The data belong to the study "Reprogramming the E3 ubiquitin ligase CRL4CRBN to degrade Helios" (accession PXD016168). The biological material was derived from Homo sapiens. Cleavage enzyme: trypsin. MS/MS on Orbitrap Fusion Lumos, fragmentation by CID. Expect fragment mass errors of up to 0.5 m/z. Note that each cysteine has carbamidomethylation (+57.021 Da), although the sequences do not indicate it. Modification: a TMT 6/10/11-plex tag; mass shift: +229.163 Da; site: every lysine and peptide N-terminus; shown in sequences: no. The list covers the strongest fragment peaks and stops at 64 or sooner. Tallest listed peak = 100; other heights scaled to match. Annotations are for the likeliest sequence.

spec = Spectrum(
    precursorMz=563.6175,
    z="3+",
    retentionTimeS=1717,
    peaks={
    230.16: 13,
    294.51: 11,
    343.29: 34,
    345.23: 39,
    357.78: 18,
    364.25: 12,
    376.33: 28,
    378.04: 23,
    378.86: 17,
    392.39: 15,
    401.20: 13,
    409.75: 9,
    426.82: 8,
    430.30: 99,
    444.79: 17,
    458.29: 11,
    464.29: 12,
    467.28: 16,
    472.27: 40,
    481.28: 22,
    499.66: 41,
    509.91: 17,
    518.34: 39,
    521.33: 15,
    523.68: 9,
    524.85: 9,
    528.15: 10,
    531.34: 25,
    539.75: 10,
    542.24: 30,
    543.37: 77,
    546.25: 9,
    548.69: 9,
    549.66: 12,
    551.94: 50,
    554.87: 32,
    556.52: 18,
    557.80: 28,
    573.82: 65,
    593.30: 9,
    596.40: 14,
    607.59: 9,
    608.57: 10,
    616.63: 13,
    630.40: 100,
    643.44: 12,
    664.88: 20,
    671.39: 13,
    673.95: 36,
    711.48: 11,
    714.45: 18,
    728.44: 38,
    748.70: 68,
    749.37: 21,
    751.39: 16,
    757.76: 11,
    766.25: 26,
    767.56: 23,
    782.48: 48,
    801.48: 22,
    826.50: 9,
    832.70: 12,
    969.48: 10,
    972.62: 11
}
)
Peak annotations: y3 +PAR = 343.29, y4 +S = 430.30, y5 +L = 543.37, y6 +Q = 671.39, y7 +G = 728.44, y8^2 +C = 444.79, b3 +HFE = 643.44, b4 +A = 714.45, b4^2 = 357.78, b5 +S = 801.48, b6^2 +C = 481.28, b7^2 +G = 509.91, b8^2 +Q = 573.82, b9^2 +L = 630.40, b10^2 +S = 673.95, b6-H2O^2 = 472.27, b10-H2O^2 = 664.88, precursor-H2O^3 = 557.80
Interpretation: HFEASCGQLSPAR
Confidence: high
Other contenders: n/a
Modifications: only the fixed ones; Precursor mass error: +0.2 ppm; Backbone bonds with an ion: 8 of 12; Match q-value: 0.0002; Protein match: AP-4 complex accessory subunit Tepsin (TEPSIN, Q96N21); Residues: 347-359; Precursor neutral mass: 1687.831 Da